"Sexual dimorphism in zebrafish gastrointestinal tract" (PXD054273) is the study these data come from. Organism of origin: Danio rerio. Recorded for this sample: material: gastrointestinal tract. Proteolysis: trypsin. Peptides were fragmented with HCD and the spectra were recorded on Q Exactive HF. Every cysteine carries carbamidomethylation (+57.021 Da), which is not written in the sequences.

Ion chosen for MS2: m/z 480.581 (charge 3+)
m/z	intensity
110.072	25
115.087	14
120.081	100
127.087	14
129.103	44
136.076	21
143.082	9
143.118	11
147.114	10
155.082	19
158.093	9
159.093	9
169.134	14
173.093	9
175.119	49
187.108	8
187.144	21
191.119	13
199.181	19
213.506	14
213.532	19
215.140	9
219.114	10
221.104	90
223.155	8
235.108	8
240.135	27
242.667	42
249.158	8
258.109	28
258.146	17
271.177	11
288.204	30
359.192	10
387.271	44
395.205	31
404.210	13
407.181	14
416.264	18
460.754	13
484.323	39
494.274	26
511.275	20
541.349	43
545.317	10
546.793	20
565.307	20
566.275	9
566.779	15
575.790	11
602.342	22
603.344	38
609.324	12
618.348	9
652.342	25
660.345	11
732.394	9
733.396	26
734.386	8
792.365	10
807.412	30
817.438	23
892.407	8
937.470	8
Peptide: EAFATIFDQNRK, high
Elemental formula: C64H98N18O20
Theoretical neutral mass: 1438.7205 Da
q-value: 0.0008
Precursor neutral mass: 1438.721 Da
Order taken from the database: E1-F3, Q9-R11
Labelled peaks:
mz,ion
120.08,imm(F)
129.10,y1-H2O
395.21,y6-H2O^2+
807.41,y6
511.28,y8^2+
546.79,y9^2+
460.75,y7^2+
404.21,y6^2+
660.35,y5
147.11,y1
545.32,y4
173.09,a2